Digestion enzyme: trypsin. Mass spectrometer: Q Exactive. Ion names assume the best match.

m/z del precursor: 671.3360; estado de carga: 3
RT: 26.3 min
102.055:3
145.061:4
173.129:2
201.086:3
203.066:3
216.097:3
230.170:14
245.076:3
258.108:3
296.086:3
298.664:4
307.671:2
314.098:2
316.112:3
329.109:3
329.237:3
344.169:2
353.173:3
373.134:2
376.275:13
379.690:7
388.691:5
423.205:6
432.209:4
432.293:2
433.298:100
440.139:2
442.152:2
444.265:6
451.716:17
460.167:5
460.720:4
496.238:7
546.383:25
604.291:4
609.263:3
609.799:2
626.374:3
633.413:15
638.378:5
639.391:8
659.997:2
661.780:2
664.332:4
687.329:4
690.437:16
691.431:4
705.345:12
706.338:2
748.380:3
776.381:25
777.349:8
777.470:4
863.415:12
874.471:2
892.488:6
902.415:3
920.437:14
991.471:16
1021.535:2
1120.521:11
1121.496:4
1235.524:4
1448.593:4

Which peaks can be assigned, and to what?
376.275 y1 +K[+229.1629], 433.298 y2 +G, 546.383 y3 +L, 633.413 y4 +S, 690.437 y5 +G, 777.470 y6 +S, 892.488 y7 +N[+0.9840], 1021.535 y8 +E, 329.237 b1 +[+229.1629]-V, 444.265 b2 +D, 604.291 b3 +C[+57.0215], 705.345 b4 +T, 776.381 b5 +A, 863.415 b6 +S, 920.437 b7 +G, 991.471 b8 +A, 1120.521 b9 +E, 1235.524 b10 +N[+0.9840], 874.471 y7-H2O, 687.329 b4-H2O, 902.415 b7-H2O, 1448.593 b13-H2O, 145.061 int. SG, 201.086 int. AE, 203.066 int. N[+0.9840]S, 216.097 int. ASG, 245.076 int. EN[+0.9840], 258.108 int. GAE, 316.112 int. AEN[+0.9840], 373.134 int. GAEN[+0.9840], 102.055 imm. E, 230.170 intact tag

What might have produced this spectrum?
[+229.1629]-VDC[+57.0215]TASGAEN[+0.9840]SGSLGK[+229.1629] (very high, 99%)